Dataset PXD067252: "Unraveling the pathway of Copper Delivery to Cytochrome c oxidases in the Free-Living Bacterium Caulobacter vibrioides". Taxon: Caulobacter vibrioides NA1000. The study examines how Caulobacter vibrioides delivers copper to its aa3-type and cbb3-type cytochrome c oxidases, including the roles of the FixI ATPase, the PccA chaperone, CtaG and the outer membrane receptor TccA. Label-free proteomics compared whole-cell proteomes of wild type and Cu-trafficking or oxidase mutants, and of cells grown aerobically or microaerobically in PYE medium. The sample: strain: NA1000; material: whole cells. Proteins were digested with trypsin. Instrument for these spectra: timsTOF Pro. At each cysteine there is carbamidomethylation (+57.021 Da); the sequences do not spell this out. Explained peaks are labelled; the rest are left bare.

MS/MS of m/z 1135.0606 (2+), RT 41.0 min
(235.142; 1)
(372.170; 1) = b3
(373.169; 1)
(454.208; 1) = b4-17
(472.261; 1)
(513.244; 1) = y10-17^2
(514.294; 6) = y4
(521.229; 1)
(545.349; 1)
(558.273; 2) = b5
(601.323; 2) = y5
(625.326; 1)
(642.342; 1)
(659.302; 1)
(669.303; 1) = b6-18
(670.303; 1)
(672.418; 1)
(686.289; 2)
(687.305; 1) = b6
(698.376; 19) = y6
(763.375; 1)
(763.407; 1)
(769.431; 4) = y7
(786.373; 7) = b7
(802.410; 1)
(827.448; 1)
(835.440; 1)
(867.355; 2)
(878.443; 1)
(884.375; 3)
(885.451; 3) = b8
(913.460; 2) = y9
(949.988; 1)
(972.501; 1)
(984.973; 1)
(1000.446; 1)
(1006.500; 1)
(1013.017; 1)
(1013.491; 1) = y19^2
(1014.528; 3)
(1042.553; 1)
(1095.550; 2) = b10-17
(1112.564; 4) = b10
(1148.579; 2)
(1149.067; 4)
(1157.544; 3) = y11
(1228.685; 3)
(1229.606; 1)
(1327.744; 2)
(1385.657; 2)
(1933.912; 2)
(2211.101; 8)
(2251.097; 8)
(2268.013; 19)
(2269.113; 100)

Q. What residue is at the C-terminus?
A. R, that is, arginine.

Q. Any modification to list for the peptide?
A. The answer is no.

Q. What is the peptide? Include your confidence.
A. {"GWQVSEVVNLDESGAPSPLER": "99%"}

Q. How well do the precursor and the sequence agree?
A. The calculated m/z is 1135.0584, so the error is +1.9 ppm.